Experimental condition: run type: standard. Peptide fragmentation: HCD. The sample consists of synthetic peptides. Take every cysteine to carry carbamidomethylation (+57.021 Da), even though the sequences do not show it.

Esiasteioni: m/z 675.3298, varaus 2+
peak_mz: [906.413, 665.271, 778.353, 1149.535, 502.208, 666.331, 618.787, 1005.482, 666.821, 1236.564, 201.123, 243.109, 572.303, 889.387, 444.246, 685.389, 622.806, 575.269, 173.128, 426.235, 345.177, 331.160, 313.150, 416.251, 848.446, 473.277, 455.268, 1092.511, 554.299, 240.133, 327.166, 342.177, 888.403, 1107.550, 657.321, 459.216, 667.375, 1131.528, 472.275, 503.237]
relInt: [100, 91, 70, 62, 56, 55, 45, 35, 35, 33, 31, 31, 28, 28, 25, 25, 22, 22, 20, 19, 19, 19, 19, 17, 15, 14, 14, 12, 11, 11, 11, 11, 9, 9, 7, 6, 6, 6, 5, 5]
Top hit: ISGSVQLYCVHS
Match confidence: 0.99
Modified residues: only the fixed ones | Chemical formula: C58H92N16O19S | Theoretical neutral mass: 1348.6445 Da | Matched intensity: 87% | Precursor neutral mass: 1348.645 Da | Residues whose order the peaks leave open: none
Assigned peaks: a2 = 173.128 | b2 = 201.123 | b3-H2O = 240.133 | y2 = 243.109 | b4-H2O = 327.166 | internal SGSV = 331.160 | y3 = 342.177 | b4 = 345.177 | a5 = 416.251 | b5-H2O = 426.235 | b5 = 444.246 | y4 = 502.208 | b6 = 572.303 | y10++ = 575.269 | y11++ = 618.787 | b11++ = 622.806 | y5 = 665.271 | precursor-NH3++ = 666.821 | b7-H2O = 667.375 | b7 = 685.389 | y6 = 778.353 | b8 = 848.446 | y7-H2O = 888.403 | y7-NH3 = 889.387 | y7 = 906.413 | y8 = 1005.482 | y9 = 1092.511 | b10 = 1107.550 | y10-H2O = 1131.528 | y10 = 1149.535 | y11 = 1236.564